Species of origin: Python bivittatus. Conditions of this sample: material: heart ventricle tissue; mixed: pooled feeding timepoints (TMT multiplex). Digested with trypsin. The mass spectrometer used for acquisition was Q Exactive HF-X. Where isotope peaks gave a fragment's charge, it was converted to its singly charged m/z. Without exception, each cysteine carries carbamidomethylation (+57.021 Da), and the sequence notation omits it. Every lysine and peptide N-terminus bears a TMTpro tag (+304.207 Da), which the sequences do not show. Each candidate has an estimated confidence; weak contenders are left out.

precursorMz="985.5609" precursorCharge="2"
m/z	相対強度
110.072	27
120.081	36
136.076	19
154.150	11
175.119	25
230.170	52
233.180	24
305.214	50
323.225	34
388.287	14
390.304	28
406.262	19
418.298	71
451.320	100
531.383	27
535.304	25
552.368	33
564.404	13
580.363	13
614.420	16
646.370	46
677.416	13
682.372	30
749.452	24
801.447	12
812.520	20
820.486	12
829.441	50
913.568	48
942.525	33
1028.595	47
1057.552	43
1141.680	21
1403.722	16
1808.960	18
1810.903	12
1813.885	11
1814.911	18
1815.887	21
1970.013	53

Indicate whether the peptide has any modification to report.
Yes: deamidation on N6.

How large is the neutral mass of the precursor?
Mass (neutral) 1969.107 Da, computed as (m/z − 1.00728) × 2.

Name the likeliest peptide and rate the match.
TEFFLN(deam)TFLTK, probability 0.99

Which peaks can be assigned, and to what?
451.320 (y1), 305.214 (intact tag), 829.441 (b4), 913.568 (y5), 1028.595 (y6), 1057.552 (b6), 120.081 (imm. F), 552.368 (y2), 942.525 (b5), 682.372 (b3), 535.304 (b2), 1141.680 (y7), 812.520 (y4), 406.262 (b1), 801.447 (a4)

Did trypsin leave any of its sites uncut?
The peptide contains none.

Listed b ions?
b1, b2, b3, b4, b5 and b6.

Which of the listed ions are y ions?
y1, y2, y4, y5, y6 and y7.

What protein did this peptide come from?
Collagen alpha-3(VI) chain isoform X1 (COL6A3, A0A9F5IM57), residues 690 to 700.